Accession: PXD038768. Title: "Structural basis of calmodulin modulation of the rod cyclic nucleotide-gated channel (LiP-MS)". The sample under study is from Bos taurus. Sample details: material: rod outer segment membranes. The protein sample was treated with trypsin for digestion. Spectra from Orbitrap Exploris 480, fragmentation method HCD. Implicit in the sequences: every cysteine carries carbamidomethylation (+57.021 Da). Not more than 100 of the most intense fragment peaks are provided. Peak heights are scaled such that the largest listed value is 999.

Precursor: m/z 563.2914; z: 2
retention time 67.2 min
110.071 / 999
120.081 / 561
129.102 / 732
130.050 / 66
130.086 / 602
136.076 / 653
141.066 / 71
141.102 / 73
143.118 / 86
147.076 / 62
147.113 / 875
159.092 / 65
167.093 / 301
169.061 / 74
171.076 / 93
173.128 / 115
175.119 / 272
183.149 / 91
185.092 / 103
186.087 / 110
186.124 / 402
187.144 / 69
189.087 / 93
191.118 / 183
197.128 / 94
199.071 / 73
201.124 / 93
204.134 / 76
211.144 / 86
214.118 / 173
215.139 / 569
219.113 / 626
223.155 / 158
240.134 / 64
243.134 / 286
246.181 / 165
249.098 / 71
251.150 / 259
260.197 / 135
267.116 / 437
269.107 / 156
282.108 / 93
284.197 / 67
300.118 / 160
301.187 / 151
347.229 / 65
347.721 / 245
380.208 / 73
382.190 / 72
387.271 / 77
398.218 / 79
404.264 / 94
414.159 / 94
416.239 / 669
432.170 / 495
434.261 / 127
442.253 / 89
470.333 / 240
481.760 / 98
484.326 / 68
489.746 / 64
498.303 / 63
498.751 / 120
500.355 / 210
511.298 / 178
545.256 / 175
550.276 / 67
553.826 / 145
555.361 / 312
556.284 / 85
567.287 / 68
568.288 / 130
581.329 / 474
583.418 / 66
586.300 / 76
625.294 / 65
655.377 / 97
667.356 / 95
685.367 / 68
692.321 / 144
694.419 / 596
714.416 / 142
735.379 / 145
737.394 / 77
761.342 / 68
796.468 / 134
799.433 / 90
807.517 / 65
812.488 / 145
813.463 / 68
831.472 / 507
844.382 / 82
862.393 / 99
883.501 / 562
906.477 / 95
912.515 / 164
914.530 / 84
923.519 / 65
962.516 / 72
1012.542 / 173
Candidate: YMHLFSTVK
Reliability: very strong
PTMs: none
Monoisotopic mass: 1124.5689 Da
Explained intensity: 51%
Bond coverage: 8 of 8
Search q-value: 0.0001
Species: Bos taurus
Precursor neutral mass: 1124.568 Da
Order not fixed by the main ion series: none
Interpreted peaks: 110.07 is imm. H, 120.08 is imm. F, 129.10 is y(1)-H2O, 130.09 is y(1)-NH3, 136.08 is imm. Y, 147.11 is y(1), 171.08 is internal ST-H2O, 173.13 is internal TV-CO, 189.09 is internal ST, 201.12 is internal TV, 223.16 is internal HL-CO, 246.18 is y(2), 251.15 is internal HL, 267.12 is a(2), 269.11 is internal MH, 347.23 is y(3), 382.19 is internal MHL, 398.22 is internal HLF, 414.16 is b(3)-H2O, 416.24 is y(7)^2+, 432.17 is b(3), 434.26 is y(4), 481.76 is y(8)^2+, 545.26 is b(4), 581.33 is y(5), 692.32 is b(5), 694.42 is y(6), 761.34 is b(6)-H2O, 813.46 is y(7)-H2O, 831.47 is y(7), 862.39 is b(7)-H2O, 962.52 is y(8)